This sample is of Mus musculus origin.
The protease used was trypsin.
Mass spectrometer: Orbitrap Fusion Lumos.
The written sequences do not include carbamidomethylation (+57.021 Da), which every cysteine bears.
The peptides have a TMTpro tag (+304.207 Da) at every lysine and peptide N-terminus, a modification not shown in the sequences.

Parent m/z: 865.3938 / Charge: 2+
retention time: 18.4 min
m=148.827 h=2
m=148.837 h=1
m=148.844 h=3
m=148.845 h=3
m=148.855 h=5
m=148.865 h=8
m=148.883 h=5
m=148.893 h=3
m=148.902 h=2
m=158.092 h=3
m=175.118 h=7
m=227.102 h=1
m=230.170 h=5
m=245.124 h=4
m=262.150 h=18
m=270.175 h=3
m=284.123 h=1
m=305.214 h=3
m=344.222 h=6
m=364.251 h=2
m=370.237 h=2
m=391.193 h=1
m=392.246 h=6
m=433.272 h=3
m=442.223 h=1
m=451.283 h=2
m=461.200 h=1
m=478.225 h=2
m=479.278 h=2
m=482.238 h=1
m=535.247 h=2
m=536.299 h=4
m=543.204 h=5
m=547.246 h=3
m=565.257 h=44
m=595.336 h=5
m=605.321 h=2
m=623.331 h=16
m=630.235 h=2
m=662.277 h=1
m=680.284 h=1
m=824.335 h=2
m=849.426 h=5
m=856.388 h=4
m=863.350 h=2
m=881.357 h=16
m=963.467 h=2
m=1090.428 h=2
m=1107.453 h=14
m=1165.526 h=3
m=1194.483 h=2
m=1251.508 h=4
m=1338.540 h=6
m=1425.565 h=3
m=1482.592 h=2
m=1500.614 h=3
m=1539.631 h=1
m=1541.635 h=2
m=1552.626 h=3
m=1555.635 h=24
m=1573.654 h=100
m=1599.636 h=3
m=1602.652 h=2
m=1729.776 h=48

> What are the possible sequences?
- SSGSPEGGSDSSESR: 99%

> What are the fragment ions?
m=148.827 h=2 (?)
m=148.837 h=1 (?)
m=148.844 h=3 (?)
m=148.845 h=3 (?)
m=148.855 h=5 (?)
m=148.865 h=8 (?)
m=148.883 h=5 (?)
m=148.893 h=3 (?)
m=148.902 h=2 (?)
m=158.092 h=3 (y1-NH3)
m=175.118 h=7 (y1)
m=227.102 h=1 (int PE)
m=230.170 h=5 (?)
m=245.124 h=4 (y2-NH3)
m=262.150 h=18 (y2)
m=270.175 h=3 (?)
m=284.123 h=1 (int PEG)
m=305.214 h=3 (intact tag)
m=344.222 h=6 (?)
m=364.251 h=2 (a1)
m=370.237 h=2 (?)
m=391.193 h=1 (y3)
m=392.246 h=6 (b1)
m=433.272 h=3 (?)
m=442.223 h=1 (?)
m=451.283 h=2 (a2)
m=461.200 h=1 (y4-NH3)
m=478.225 h=2 (y4)
m=479.278 h=2 (b2)
m=482.238 h=1 (?)
m=535.247 h=2 (?)
m=536.299 h=4 (b3)
m=543.204 h=5 (int PEGGSD)
m=547.246 h=3 (y5-H2O)
m=565.257 h=44 (y5)
m=595.336 h=5 (a4)
m=605.321 h=2 (b4-H2O)
m=623.331 h=16 (b4)
m=630.235 h=2 (?)
m=662.277 h=1 (y6-H2O)
m=680.284 h=1 (y6)
m=824.335 h=2 (y8)
m=849.426 h=5 (b6)
m=856.388 h=4 (precursor-H2O++)
m=863.350 h=2 (y9-H2O)
m=881.357 h=16 (y9)
m=963.467 h=2 (b8)
m=1090.428 h=2 (y11-NH3)
m=1107.453 h=14 (y11)
m=1165.526 h=3 (b10)
m=1194.483 h=2 (y12)
m=1251.508 h=4 (y13)
m=1338.540 h=6 (y14)
m=1425.565 h=3 (?)
m=1482.592 h=2 (?)
m=1500.614 h=3 (?)
m=1539.631 h=1 (?)
m=1541.635 h=2 (?)
m=1552.626 h=3 (?)
m=1555.635 h=24 (?)
m=1573.654 h=100 (?)
m=1599.636 h=3 (?)
m=1602.652 h=2 (?)
m=1729.776 h=48 (precursor)

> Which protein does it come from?
E3 ubiquitin-protein ligase HECTD1 (Hectd1, Q69ZR2), residues 708 to 722.

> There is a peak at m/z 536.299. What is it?
m/z 536.299 is assigned as b3, that is, the first 3 residues (SSG), charge 1+.

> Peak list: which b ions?
b1, b2, b3, b4, b6, b8 and b10.